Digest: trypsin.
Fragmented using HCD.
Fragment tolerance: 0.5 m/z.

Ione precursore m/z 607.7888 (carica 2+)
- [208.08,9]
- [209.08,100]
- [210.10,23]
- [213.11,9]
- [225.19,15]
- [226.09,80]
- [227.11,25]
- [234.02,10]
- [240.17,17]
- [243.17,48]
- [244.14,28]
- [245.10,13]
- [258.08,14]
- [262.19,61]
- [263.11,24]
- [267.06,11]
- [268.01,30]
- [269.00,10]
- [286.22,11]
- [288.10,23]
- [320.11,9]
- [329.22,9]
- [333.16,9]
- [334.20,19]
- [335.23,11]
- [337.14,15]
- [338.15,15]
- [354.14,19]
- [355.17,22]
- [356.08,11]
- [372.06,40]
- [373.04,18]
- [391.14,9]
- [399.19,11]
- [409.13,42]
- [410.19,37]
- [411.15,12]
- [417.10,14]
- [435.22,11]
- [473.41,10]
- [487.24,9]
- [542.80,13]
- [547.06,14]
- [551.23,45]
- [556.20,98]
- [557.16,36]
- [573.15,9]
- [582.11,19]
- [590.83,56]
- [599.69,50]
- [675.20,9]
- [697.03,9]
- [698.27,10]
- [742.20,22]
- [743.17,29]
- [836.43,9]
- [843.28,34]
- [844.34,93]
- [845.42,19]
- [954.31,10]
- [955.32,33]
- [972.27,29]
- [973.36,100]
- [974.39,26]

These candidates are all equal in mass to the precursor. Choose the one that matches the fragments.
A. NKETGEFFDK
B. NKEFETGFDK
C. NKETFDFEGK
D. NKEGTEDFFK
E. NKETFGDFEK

NKETGEFFDK (A). Looking at matched b and y ions, we get 10 for A, 7 for B, 8 for C, 6 for D and 7 for E.

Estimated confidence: 99%
Interpreted peaks: b2-H2O (225.19); b2-NH3 (226.09); b2 (243.17); y2 (262.19); b3-H2O (354.14); b3-NH3 (355.17); b3 (372.06); y3-H2O (391.14); y3 (409.13); y9++ (551.23); y4 (556.20); y4 iso1 (557.16); y6 (742.20); y7 (843.28); y8-H2O (954.31); y8 (972.27)